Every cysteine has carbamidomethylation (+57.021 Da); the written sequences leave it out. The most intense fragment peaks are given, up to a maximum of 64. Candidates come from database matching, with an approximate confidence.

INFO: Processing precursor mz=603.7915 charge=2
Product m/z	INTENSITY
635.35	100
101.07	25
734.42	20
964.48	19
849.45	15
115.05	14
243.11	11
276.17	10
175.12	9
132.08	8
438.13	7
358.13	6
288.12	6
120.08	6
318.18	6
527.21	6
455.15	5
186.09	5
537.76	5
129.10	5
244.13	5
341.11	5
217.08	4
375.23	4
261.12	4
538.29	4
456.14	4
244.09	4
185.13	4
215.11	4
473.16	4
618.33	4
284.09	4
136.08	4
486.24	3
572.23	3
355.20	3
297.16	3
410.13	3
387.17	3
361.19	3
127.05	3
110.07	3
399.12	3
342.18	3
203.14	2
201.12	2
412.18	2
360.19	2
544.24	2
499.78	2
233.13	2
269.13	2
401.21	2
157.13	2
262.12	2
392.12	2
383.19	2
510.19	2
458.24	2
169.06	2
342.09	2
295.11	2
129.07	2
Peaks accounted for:
- 175.12: y1 +R
- 276.17: y2 +T
- 375.23: y3 +V
- 635.35: y5 +PY
- 318.18: y5^2
- 734.42: y6 +V
- 849.45: y7 +D
- 964.48: y8 +D
- 115.05: b2 +GG
- 243.11: b3 +Q
- 358.13: b4 +D
- 473.16: b5 +D
- 572.23: b6 +V
- 618.33: y5-NH3
- 537.76: y9-H2O^2
- 341.11: b4-NH3
- 455.15: b5-H2O
- 456.14: b5-NH3
- 215.11: a3
- 544.24: a6
- 186.09: internal GQ
- 201.12: internal VT
- 233.13: internal PY-CO
- 244.09: internal QD
- 261.12: internal PY
- 360.19: internal VPY
- 101.07: Imm-Q
- 136.08: Imm-Y
Plausible peptides:
1. GGQDDVPYVTR, 99%
PTMs: none | Molecular formula: C51H79N15O19 | Error: +0.6 ppm | Explained intensity: 71% | Source protein: J domain-containing protein (AXG93_2189s1230, A0A176WQV3) | Organism: Marchantia polymorpha | Measured neutral mass: 1205.568 Da | Cleavage: one end was not made by the enzyme

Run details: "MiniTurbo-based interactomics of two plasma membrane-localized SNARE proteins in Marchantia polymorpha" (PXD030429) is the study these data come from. This sample is of Marchantia polymorpha origin. Proteolysis: trypsin. Instrument = Q Exactive; fragmentation = HCD.